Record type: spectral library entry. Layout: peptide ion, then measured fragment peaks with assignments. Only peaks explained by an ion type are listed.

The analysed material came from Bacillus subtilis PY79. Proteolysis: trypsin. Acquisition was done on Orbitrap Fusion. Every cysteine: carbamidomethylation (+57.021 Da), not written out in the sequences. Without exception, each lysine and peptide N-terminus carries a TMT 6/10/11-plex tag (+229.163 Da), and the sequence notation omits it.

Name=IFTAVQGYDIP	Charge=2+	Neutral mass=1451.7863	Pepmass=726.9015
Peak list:
101.071 / 0.06 <imm(Q)>
116.071 / 0.17 <y1>
120.081 / 0.30 <imm(F)>
136.076 / 0.39 <imm(Y)>
211.145 / 0.05 <y2-H2O>
230.171 / 0.80 <intact tag>
315.260 / 0.07 <a1>
336.119 / 0.05 <GYD internal>
343.255 / 0.20 <b1>
464.180 / 0.04 <QGYD internal>
490.324 / 0.13 <b2>
573.361 / 0.08 <b3-H2O>
591.372 / 0.31 <b3>
634.414 / 0.09 <a4>
644.397 / 0.14 <b4-H2O>
662.409 / 1.00 <b4>
733.485 / 0.09 <a5>
761.478 / 0.50 <b5>
889.537 / 0.14 <b6>
946.555 / 0.14 <b7>
1109.622 / 0.04 <b8>
1224.647 / 0.23 <b9>
Reliability: high

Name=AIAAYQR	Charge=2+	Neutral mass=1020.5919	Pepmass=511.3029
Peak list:
101.071 / 0.04 <imm(Q)>
112.087 / 0.03 <imm(R-NH3)>
136.076 / 0.25 <imm(Y)>
158.093 / 0.05 <y1-NH3>
175.120 / 0.25 <y1>
230.171 / 0.27 <intact tag>
256.167 / 0.04 <IAA internal>
273.213 / 0.08 <a1>
286.152 / 0.11 <y2-NH3>
301.209 / 0.18 <b1>
303.179 / 0.03 <y2>
306.146 / 0.01 <AAY internal>
386.298 / 0.05 <a2>
414.293 / 0.17 <b2>
434.205 / 0.01 <AAYQ internal>
449.216 / 0.08 <y3-NH3>
457.335 / 0.03 <a3>
466.243 / 0.03 <y3>
485.330 / 0.40 <b3>
520.254 / 0.02 <y4-NH3>
528.373 / 0.06 <a4>
537.280 / 0.04 <y4>
556.368 / 0.62 <b4>
591.291 / 0.02 <y5-NH3>
608.317 / 0.12 <y5>
691.436 / 0.08 <a5>
704.377 / 0.01 <y6-NH3>
719.432 / 0.16 <b5>
721.402 / 0.14 <y6>
1021.601 / 1.00 <p>
Reliability: high

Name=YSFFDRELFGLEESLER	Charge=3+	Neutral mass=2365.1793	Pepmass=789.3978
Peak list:
102.055 / 0.11 <imm(E)>
112.088 / 0.05 <imm(R-NH3)>
120.081 / 0.40 <imm(F)>
136.076 / 0.21 <imm(Y)>
175.119 / 0.42 <y1>
230.171 / 0.69 <intact tag>
365.240 / 0.06 <a1>
393.235 / 0.11 <b1>
480.267 / 0.11 <b2>
504.279 / 0.18 <y4>
579.280 / 0.04 <b7-NH3++>
599.341 / 0.05 <a3>
627.336 / 0.17 <b3>
633.323 / 0.16 <y5>
644.333 / 0.05 <b8++>
762.365 / 0.10 <y6>
774.404 / 0.17 <b4>
875.449 / 0.07 <y7>
889.432 / 0.30 <b5>
931.964 / 0.18 <b13++>
932.470 / 0.53 <y8>
1028.507 / 0.14 <b6-NH3>
1045.534 / 0.13 <b6>
1061.529 / 0.06 <y9-H2O>
1079.539 / 0.35 <y9>
1157.550 / 0.24 <b7-NH3>
1174.580 / 0.08 <b7>
1192.624 / 0.18 <y10>
1270.635 / 0.07 <b8-NH3>
1303.655 / 0.07 <y11-H2O>
1321.667 / 0.15 <y11>
1434.731 / 0.06 <b9>
1477.769 / 0.48 <y12>
1491.754 / 0.36 <b10>
1604.838 / 0.24 <b11>
1705.882 / 0.15 <a12>
1733.878 / 0.42 <b12>
1931.944 / 0.15 <b14-H2O>
1973.963 / 0.15 <y16>
2366.192 / 1.00 <p>
Reliability: high

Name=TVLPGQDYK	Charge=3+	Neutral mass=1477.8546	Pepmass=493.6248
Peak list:
101.071 / 0.05 <imm(Q)>
136.076 / 0.20 <imm(Y)>
155.082 / 0.07 <PG internal>
230.171 / 0.45 <intact tag>
244.094 / 0.02 <QD internal>
283.141 / 0.10 <PGQ internal>
303.224 / 0.03 <a1>
331.219 / 0.29 <b1>
358.266 / 0.02 <y1-H2O>
376.277 / 0.70 <y1>
398.168 / 0.08 <PGQD internal>
402.293 / 0.15 <a2>
412.277 / 0.07 <b2-H2O>
430.288 / 0.89 <b2>
515.377 / 0.14 <a3>
539.341 / 0.50 <y2>
543.372 / 1.00 <b3>
636.357 / 0.02 <y3-H2O>
640.426 / 0.02 <b4>
654.368 / 0.37 <y3>
697.446 / 0.16 <b5>
764.413 / 0.07 <y4-H2O>
765.400 / 0.10 <y4-NH3>
782.426 / 0.04 <y4>
821.438 / 0.02 <y5-H2O>
822.423 / 0.15 <y5-NH3>
839.448 / 0.15 <y5>
919.471 / 0.06 <y6-NH3>
936.501 / 0.02 <y6>
940.532 / 0.04 <b7>
Reliability: high

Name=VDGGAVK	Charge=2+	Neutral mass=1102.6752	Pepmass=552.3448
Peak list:
230.171 / 1.00 <intact tag>
301.245 / 0.22 <a1>
329.240 / 0.19 <b1>
376.277 / 0.42 <y1>
444.267 / 0.57 <b2>
475.346 / 0.13 <y2>
501.289 / 0.07 <b3>
546.382 / 0.06 <y3>
558.310 / 0.11 <b4>
601.352 / 0.12 <a5>
603.405 / 0.06 <y4>
629.347 / 0.27 <b5>
660.426 / 0.61 <y5>
700.422 / 0.06 <a6>
728.417 / 0.20 <b6>
775.454 / 0.41 <y6>
Reliability: high

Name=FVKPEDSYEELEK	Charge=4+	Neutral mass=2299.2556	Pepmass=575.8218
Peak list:
102.055 / 0.11 <imm(E)>
120.081 / 0.08 <imm(F)>
136.076 / 0.24 <imm(Y)>
215.140 / 0.04 <EL-CO internal>
230.171 / 0.30 <intact tag>
241.083 / 0.02 <EE-H2O internal>
243.135 / 0.02 <EL internal>
259.093 / 0.02 <EE internal>
342.131 / 0.02 <PED internal>
376.277 / 0.65 <y1>
377.240 / 0.05 <b1>
476.309 / 0.04 <b2>
487.310 / 0.16 <y2-H2O>
505.320 / 0.56 <y2>
618.405 / 0.22 <y3>
729.437 / 0.05 <y4-H2O>
747.448 / 0.11 <y4>
805.573 / 0.04 <a3>
833.569 / 0.31 <b3>
858.479 / 0.02 <y5-H2O>
876.487 / 0.03 <y5>
889.478 / 0.02 <b11-H2O++>
1031.670 / 0.02 <a5>
1059.668 / 0.14 <b5>
1174.689 / 1.00 <b6>
1233.729 / 0.12 <a7>
1243.713 / 0.27 <b7-H2O>
1261.718 / 0.70 <b7>
1396.793 / 0.54 <a8>
1406.776 / 0.07 <b8-H2O>
1424.788 / 0.42 <b8>
1525.837 / 0.22 <a9>
1553.830 / 0.64 <b9>
1654.879 / 0.11 <a10>
1664.863 / 0.03 <b10-H2O>
1682.874 / 0.38 <b10>
Reliability: high